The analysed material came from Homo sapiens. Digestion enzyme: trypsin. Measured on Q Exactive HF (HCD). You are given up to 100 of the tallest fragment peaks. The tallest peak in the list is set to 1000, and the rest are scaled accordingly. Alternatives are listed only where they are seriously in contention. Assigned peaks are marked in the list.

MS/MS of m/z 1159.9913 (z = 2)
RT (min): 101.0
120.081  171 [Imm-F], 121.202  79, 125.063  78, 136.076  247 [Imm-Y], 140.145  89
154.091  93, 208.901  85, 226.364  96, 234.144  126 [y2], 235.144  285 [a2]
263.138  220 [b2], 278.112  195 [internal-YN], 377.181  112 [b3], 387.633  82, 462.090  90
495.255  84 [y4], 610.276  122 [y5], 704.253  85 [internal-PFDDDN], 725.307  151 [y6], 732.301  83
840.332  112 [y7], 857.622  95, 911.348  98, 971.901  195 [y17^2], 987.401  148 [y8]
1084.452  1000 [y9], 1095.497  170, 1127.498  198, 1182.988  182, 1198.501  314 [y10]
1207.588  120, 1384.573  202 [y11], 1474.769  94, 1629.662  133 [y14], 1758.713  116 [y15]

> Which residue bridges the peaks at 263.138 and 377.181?
Measured gap 114.043 versus residue mass 114.043: a match to asparagine (N).

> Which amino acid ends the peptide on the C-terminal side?
Lysine, i.e. K.

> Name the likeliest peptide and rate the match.
VYNPSEGSTWNPFDDDNFSK
Confidence: 99%

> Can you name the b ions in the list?
b2 and b3.